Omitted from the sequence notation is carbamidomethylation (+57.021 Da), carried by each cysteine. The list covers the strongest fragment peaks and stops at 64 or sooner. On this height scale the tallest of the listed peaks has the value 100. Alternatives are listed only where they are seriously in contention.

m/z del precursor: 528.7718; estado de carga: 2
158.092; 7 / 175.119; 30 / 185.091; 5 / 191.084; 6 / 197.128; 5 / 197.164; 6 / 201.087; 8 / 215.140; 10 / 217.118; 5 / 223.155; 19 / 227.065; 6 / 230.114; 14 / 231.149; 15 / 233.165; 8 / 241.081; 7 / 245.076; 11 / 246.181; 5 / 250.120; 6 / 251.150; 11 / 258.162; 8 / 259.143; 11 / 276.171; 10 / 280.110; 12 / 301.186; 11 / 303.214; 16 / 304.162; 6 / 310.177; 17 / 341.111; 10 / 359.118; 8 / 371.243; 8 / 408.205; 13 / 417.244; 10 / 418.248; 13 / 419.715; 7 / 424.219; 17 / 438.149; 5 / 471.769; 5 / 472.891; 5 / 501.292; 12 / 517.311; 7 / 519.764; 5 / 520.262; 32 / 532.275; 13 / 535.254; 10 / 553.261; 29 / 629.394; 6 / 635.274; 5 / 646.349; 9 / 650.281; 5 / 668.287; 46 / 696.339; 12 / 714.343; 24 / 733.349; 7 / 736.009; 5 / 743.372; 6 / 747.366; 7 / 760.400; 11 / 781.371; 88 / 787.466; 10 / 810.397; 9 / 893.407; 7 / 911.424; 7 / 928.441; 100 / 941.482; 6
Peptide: KFIDENYK
ID confidence: near certain, 99%
Also possible: none
Molecular formula: C49H73N11O15
Backbone bonds with an ion: 6 of 7
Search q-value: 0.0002
Taxon: Aquifex aeolicus
Measured neutral mass: 1055.529 Da
Order not shown by the fragments: Y7-K8
Interpreted peaks: [(227.065, "internal DE-H2O"), (245.076, "internal DE"), (258.162, "b2-H2O"), (259.143, "b2-NH3"), (276.171, "b2"), (310.177, "y2"), (341.111, "internal DEN-H2O"), (359.118, "internal DEN"), (371.243, "b3-H2O"), (424.219, "y3"), (519.764, "precursor-H2O^2+"), (520.262, "precursor-NH3^2+"), (535.254, "y4-H2O"), (553.261, "y4"), (650.281, "y5-H2O"), (668.287, "y5"), (747.366, "b6"), (781.371, "y6"), (893.407, "b7-NH3"), (928.441, "y7")]

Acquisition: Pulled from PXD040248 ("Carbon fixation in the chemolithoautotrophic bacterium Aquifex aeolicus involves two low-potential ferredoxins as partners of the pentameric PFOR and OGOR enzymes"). The sample derives from Aquifex aeolicus. Recorded for this sample: strain: VF5; material: cells; medium: SME mineral medium with thiosulfate under H2/CO2; time: late exponential phase; extract: total protein extract (5% SDS), S-Trap digestion. The peptides result from digestion with trypsin. Run on Q Exactive, fragmented with HCD.